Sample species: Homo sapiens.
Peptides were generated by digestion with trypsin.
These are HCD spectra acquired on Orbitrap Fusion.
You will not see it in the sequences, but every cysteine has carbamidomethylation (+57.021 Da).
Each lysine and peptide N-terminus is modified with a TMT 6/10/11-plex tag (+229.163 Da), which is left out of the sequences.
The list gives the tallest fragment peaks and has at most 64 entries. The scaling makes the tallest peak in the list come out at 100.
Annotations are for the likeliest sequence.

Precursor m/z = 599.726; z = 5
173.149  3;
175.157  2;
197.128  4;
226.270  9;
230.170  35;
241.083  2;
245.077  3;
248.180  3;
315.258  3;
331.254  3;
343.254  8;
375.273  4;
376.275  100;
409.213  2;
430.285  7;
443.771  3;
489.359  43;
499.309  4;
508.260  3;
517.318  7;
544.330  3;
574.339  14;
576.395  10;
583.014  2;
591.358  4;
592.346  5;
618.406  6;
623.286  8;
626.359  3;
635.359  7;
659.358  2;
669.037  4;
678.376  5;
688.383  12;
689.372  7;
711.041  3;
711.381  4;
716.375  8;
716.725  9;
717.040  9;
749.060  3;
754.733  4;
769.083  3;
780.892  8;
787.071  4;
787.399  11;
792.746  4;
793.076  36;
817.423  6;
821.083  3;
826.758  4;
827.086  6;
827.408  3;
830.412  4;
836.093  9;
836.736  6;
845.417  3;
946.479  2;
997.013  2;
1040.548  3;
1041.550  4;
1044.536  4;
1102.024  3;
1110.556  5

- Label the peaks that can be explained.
  230.170 -> cleaved tag | 245.077 -> int ED | 315.258 -> a(1) | 343.254 -> b(1) | 376.275 -> y(1) | 430.285 -> b(2) | 489.359 -> y(2) | 499.309 -> b(3)-H2O | 517.318 -> b(3) | 574.339 -> b(4) | 592.346 -> b(10)^3 | 618.406 -> y(3) | 635.359 -> b(11)^3 | 678.376 -> b(12)^3 | 688.383 -> b(5) | 716.725 -> b(13)^3 | 754.733 -> b(14)^3 | 793.076 -> b(15)^3 | 817.423 -> b(6) | 826.758 -> y(15)^3 | 827.086 -> y(15)^3 M+1 | 836.093 -> b(16)^3 | 946.479 -> b(7)

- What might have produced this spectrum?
  LSSGNEENKKEEDNDEIK
Chance of being right: 0.99

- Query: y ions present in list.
  y1, y2, y3 and y15.

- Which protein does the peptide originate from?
  Cysteine and histidine-rich domain-containing protein 1 (CHORDC1, Q9UHD1), residues 135 to 152.